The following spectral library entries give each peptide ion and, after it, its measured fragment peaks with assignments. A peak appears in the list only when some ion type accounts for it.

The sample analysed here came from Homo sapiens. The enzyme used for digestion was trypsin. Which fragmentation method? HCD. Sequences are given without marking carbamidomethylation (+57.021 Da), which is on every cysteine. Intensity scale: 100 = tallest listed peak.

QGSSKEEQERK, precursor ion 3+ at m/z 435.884
(101.071, 22) (a1)
(102.055, 41) (E immonium)
(112.087, 8) (R-NH3 immonium)
(129.102, 100) (y1-H2O)
(130.086, 13) (y1-NH3)
(147.114, 27) (y1)
(152.110, 14) (y2²⁺)
(169.061, 16) (b2-NH3)
(216.135, 8) (SK internal)
(303.215, 8) (y2)
(336.175, 8) (y5-H2O²⁺)
(429.880, 64) (p-H2O³⁺)
(430.212, 81) (p-NH3³⁺)
(432.256, 18) (y3)
(473.751, 14) (y7²⁺)
(543.282, 8) (y4-NH3)
(560.309, 23) (y4)
(560.783, 7) (y9²⁺)
(580.273, 15) (b10²⁺)
(580.772, 17) (y10-NH3²⁺)
(589.294, 21) (y10²⁺)
(600.261, 13) (b6-NH3)
(689.359, 24) (y5)
(818.403, 22) (y6)
Match probability: 0.99

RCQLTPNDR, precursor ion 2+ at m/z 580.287
(112.087, 12) (R-NH3 immonium)
(157.108, 12) (y1-H2O)
(158.092, 7) (y1-NH3)
(175.119, 85) (y1)
(212.103, 8) (PN internal)
(484.215, 19) (y4-NH3)
(501.241, 14) (y4)
(571.281, 10) (p-H2O²⁺)
(571.772, 100) (p-NH3²⁺)
(602.289, 9) (y5)
(631.333, 8) (a5)
(641.318, 7) (b5-H2O)
(642.303, 9) (b5-NH3)
(659.329, 37) (b5)
(715.373, 9) (y6)
(843.431, 12) (y7)
(870.422, 8) (b7)
(968.425, 13) (b8-NH3)
(985.451, 59) (b8)
(1003.462, 28) (y8)
Match probability: 0.99

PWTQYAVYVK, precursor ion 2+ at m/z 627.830
(129.102, 33) (y1-H2O)
(130.086, 31) (y1-NH3)
(136.076, 71) (Y immonium)
(147.113, 54) (y1)
(159.092, 55) (W immonium)
(230.113, 18) (TQ internal)
(235.144, 13) (VY-CO internal)
(246.181, 30) (y2)
(256.144, 100) (a2)
(263.139, 12) (VY internal)
(284.139, 77) (b2)
(334.176, 23) (YAV internal)
(363.166, 10) (QYA internal)
(385.186, 18) (b3)
(393.176, 19) (TQY internal)
(409.244, 49) (y3)
(464.214, 26) (TQYA internal)
(508.312, 23) (y4)
(513.246, 13) (b4)
(579.350, 22) (y5)
(676.308, 15) (b5)
(742.413, 29) (y6)
(747.345, 23) (b6)
(828.405, 14) (b7-H2O)
(846.414, 16) (b7)
(853.448, 12) (y7-NH3)
(870.472, 20) (y7)
(971.519, 80) (y8)
(1157.597, 27) (y9)
Match probability: 0.99